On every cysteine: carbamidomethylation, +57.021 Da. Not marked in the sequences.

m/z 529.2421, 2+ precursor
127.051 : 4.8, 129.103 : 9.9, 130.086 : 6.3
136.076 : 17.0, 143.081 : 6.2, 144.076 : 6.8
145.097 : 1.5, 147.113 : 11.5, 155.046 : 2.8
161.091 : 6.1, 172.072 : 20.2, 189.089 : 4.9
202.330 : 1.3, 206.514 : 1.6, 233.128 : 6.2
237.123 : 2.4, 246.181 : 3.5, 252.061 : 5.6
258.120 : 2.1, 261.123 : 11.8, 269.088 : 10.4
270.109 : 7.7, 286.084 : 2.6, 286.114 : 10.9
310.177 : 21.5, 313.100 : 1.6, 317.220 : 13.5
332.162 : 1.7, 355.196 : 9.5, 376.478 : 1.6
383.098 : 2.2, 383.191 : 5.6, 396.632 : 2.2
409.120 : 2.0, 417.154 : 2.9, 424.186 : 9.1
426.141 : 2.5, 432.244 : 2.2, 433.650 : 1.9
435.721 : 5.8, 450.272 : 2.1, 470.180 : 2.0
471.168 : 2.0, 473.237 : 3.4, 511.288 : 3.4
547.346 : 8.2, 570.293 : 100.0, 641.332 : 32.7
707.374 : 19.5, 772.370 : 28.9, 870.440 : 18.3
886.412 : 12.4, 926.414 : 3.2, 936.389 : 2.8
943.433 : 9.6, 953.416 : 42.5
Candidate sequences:
1. NGNMAPYYK: 99%
Molecular formula: C47H68N12O14S | Monoisotopic mass: 1056.4699 Da | Mass error: -0.2 ppm | Share of listed intensity explained: 64% | Bonds covered: 8 of 8 | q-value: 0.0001 | Protein match: 26S proteasome non-ATPase regulatory subunit 6 (LOC113493521, A0A7E5VGH0) | Residues: 43-51 | Organism: Trichoplusia ni | Neutral mass: 1056.470 Da | Order not shown by the fragments: none
Fragment assignments: y1-18 129.10, y1-17 130.09, imm. Y 136.08, a2 144.08, y1 147.11, b2-17 155.05, b2 172.07, int. PY-28 233.13, a3 258.12, int. PY 261.12, b3-17 269.09, b3 286.11, y2 310.18, int. APY 332.16, b4 417.15, int. PYY 424.19, b5-18 470.18, b5-17 471.17, y3 473.24, y4 570.29, y5 641.33, y6 772.37, y7 886.41, y8-17 926.41, y8 943.43

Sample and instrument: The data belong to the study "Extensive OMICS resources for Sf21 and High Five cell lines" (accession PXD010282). Species in the dataset: Spodoptera frugiperda and Trichoplusia ni. The sample: strain: High Five; material: cells; extract: tryptic peptides, high pH reversed-phase prefractionated; method: MaxQuant Andromeda peak list, HCD FTMS. The protease here was trypsin. Fragment peaks have been charge-reduced to 1+ wherever their charge could be determined.